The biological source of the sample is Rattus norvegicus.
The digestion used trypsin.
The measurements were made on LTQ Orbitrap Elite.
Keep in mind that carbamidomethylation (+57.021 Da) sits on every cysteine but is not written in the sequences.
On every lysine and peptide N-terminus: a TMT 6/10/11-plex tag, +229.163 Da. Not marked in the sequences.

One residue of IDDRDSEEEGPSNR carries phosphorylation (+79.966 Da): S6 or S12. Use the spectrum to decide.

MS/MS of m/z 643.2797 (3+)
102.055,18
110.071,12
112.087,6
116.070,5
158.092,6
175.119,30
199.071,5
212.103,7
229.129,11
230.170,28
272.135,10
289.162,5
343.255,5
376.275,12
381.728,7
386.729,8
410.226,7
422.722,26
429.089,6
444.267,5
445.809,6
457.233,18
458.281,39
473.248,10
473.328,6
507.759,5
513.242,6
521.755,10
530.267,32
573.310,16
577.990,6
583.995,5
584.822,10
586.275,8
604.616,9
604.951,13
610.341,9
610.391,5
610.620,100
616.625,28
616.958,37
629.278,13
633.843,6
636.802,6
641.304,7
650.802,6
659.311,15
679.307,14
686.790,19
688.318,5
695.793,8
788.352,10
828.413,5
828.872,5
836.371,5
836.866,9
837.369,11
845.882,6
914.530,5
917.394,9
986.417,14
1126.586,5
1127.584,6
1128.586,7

Compatible with y_5+ at 530.267, y_6+ at 659.311 and y_7+ at 788.352: S6. Not compatible: S12. The modification is located at S6, i.e. IDDRDS(ph)EEEGPSNR.

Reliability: firm, 99%
Annotation:
  102.055 E immonium
  112.087 R-NH3 immonium
  158.092 y_1-NH3+
  175.119 y_1+
  230.170 whole tag
  272.135 y_2-NH3+
  289.162 y_2+
  343.255 b_1+
  422.722 b_5++
  457.233 b_6-H3PO4++
  458.281 b_2+
  473.248 y_4+
  513.242 y_5-NH3+
  521.755 b_7-H3PO4++
  530.267 y_5+
  573.310 b_3+
  586.275 b_8-H3PO4++
  610.620 prec-H3PO4+++
  629.278 y_11-H3PO4++
  641.304 y_6-H2O+
  650.802 b_9-H3PO4++
  659.311 y_6+
  679.307 b_10-H3PO4++
  686.790 y_12-H3PO4++
  788.352 y_7+
  917.394 y_8+
  986.417 y_9-H3PO4+